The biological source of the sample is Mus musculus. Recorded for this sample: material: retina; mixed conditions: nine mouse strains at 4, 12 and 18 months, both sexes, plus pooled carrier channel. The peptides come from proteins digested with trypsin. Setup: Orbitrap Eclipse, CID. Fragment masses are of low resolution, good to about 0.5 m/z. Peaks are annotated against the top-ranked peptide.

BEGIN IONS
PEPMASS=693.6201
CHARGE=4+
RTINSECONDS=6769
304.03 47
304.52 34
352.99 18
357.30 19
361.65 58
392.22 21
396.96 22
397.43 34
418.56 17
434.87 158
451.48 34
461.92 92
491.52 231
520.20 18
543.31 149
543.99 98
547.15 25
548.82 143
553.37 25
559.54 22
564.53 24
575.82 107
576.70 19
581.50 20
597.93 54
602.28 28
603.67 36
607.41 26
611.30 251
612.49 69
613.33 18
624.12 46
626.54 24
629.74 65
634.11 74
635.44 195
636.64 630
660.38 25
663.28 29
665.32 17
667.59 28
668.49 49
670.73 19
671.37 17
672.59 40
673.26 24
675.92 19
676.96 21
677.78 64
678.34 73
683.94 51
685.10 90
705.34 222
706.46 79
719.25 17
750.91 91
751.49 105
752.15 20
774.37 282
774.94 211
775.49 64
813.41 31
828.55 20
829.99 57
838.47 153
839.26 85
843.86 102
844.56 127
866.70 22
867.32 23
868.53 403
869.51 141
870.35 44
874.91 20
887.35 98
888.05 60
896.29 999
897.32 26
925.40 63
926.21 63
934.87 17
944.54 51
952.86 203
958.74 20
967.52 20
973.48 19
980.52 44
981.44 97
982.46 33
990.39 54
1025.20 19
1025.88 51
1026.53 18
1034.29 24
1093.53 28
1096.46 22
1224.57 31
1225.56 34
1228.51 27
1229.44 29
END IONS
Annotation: y2 +K[+304.2071]R (607.41), y5++ +EAD (461.92), y6++ +Y (543.31), y7++ +W (636.64), y9++ +YL (774.37), y10++ +Q (838.47), y11++ +D (896.29), y12++ +L (952.86), y12+++ (635.44), b4 (705.34), b5 +Y (868.53), b5++ (434.87), b6 +L (981.44), b7 +D (1096.46), b7++ (548.82), b8 +Q (1224.57), b10++ +YL (750.91), b11++ +W (843.86), b6++ or a2 (491.52), y11-NH3++ or y11-H2O++ (887.35), b4 isotope (706.46), b5 isotope (869.51), b6 isotope (982.46)
Suggested sequence: [+304.2071]-ITDAYLDQYLWYEADK[+304.2071]R (99%)
Mods: a TMTpro tag on the N-terminus and a TMTpro tag on K16 | Monoisotopic mass: 2770.4463 Da | Mass error: +1.8 ppm | Share of listed intensity explained: 57% | Bonds covered: 9 of 16 | Source protein: Pre-mRNA-processing-splicing factor 8 (Prpf8, Q99PV0) | Position in protein: 917-933 | Organism: Mus musculus